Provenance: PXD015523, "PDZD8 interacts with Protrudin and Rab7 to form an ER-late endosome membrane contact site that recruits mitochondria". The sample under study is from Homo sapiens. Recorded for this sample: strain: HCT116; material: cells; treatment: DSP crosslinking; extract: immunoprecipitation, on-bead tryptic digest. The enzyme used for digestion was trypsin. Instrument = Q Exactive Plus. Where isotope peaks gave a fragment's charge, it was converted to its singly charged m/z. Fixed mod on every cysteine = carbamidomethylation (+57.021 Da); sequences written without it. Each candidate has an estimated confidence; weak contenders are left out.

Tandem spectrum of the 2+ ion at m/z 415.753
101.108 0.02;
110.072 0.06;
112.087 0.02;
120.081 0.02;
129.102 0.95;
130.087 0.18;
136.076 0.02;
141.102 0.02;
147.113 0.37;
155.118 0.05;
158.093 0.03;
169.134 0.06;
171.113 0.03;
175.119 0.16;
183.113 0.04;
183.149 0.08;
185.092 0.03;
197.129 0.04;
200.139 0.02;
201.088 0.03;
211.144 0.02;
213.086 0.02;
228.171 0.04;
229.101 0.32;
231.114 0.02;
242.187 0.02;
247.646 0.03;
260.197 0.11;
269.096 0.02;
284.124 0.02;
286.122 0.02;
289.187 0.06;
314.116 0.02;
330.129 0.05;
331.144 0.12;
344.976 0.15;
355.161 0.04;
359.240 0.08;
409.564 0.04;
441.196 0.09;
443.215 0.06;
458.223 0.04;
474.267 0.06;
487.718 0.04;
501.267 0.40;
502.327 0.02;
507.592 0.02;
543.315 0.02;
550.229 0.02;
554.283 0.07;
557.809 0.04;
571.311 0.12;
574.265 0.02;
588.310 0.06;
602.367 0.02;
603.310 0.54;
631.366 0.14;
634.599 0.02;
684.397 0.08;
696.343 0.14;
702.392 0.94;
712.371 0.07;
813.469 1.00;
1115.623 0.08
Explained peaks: y1-H2O 129.102; y1 147.113; y1-NH3 130.087; y5 631.366; b5 571.311; y2 260.197; b4-NH3 441.196; b6 684.397; b5-NH3 554.283; int. AEEI 443.215; int. AEE 330.129; b4 458.223; b2-NH3 183.113; y2-H2O 242.187; a1 101.108; a5 543.315; b2 200.139; y4 502.327
Possible peptides: {"KAEEILK": "strong"}
Mods: none
Theoretical neutral mass: 829.4909 Da
Explained intensity: 32%
Measured neutral mass: 829.491 Da
Order not fixed by the main ion series: K1-A2